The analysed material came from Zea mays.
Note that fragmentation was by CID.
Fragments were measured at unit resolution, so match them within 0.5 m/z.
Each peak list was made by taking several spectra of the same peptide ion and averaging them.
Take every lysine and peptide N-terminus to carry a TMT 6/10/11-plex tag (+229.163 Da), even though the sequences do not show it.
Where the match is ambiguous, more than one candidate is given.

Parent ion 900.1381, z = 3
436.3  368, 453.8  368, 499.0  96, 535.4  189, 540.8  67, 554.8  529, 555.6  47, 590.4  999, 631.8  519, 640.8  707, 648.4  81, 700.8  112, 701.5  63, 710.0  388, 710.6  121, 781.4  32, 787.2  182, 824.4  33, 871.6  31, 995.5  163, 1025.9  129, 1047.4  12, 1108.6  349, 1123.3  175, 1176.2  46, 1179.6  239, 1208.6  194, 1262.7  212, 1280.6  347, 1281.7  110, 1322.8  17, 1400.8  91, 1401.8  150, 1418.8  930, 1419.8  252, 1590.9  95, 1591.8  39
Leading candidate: GHNGEVTAIATPIDNSPFIVSSSR [90%]
PTMs: only the fixed ones; Matched intensity: 83%; Backbone bonds with an ion: 8 of 23
Ions assigned:
* 436.3 = y4
* 535.4 = y5
* 554.8 = b9²⁺
* 590.4 = b10²⁺
* 640.8 = b11²⁺
* 648.4 = y6
* 700.8 = y13-H2O²⁺
* 710.0 = y13²⁺
* 787.2 = y15-H2O²⁺
* 995.5 = b8
* 1025.9 = b18²⁺
* 1108.6 = b9
* 1123.3 = b20-H2O²⁺
* 1179.6 = b10
* 1208.6 = y11
* 1262.7 = b23²⁺ or b11-H2O
* 1280.6 = b11
* 1281.7 = b11+i
* 1400.8 = y13-H2O
* 1401.8 = y13-NH3
* 1418.8 = y13
* 1419.8 = y13+i
* 1590.9 = y15
* 1591.8 = y15+i